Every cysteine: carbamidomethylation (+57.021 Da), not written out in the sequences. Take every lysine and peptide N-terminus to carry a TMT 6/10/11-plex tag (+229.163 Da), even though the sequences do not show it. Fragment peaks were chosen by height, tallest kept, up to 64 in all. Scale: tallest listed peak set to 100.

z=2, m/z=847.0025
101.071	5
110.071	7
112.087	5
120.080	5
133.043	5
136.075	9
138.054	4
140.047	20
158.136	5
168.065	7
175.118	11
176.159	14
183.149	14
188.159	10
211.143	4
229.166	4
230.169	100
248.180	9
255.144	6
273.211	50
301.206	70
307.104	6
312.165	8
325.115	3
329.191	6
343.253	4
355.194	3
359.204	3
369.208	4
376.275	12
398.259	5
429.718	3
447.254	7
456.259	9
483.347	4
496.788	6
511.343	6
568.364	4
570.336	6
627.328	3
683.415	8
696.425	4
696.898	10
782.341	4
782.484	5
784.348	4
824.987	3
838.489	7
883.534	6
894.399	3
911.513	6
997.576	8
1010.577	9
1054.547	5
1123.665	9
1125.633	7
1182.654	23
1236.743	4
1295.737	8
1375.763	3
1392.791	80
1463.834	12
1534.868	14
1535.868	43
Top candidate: APLGQNTVLLQGPR, confident, 99%
Modifications: only the fixed ones
Intensity explained: 67%
Bonds covered: 12 of 13
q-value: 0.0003
Observed mass: 1691.990 Da
Order not shown by the fragments: G12-P13
Peaks accounted for:
101.071	5 (imm(Q))
110.071	7 (?)
112.087	5 (imm(R-NH3))
120.080	5 (?)
133.043	5 (?)
136.075	9 (?)
138.054	4 (?)
140.047	20 (?)
158.136	5 (?)
168.065	7 (?)
175.118	11 (y1)
176.159	14 (?)
183.149	14 (PL-CO internal)
188.159	10 (?)
211.143	4 (PL internal)
229.166	4 (?)
230.169	100 (intact tag)
248.180	9 (?)
255.144	6 (y2-NH3)
273.211	50 (a1)
301.206	70 (b1)
307.104	6 (?)
312.165	8 (y3-NH3)
325.115	3 (?)
329.191	6 (y3)
343.253	4 (?)
355.194	3 (?)
359.204	3 (?)
369.208	4 (?)
376.275	12 (?)
398.259	5 (b2)
429.718	3 (?)
447.254	7 (?)
456.259	9 (?)
483.347	4 (a3)
496.788	6 (?)
511.343	6 (b3)
568.364	4 (b4)
570.336	6 (y5)
627.328	3 (?)
683.415	8 (y6)
696.425	4 (b5)
696.898	10 (y13 2+)
782.341	4 (?)
782.484	5 (y7)
784.348	4 (?)
824.987	3 (?)
838.489	7 (p-NH3 2+)
883.534	6 (y8)
894.399	3 (?)
911.513	6 (b7)
997.576	8 (y9)
1010.577	9 (b8)
1054.547	5 (?)
1123.665	9 (b9)
1125.633	7 (y10)
1182.654	23 (y11)
1236.743	4 (b10)
1295.737	8 (y12)
1375.763	3 (y13-NH3)
1392.791	80 (y13)
1463.834	12 (?)
1534.868	14 (?)
1535.868	43 (?)

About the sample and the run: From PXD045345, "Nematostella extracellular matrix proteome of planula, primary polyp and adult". In terms of species, the sample is from Nematostella vectensis. Experimental condition: material: decellularized mesoglea (extracellular matrix). Enzyme: trypsin. Acquisition instrument: Q Exactive.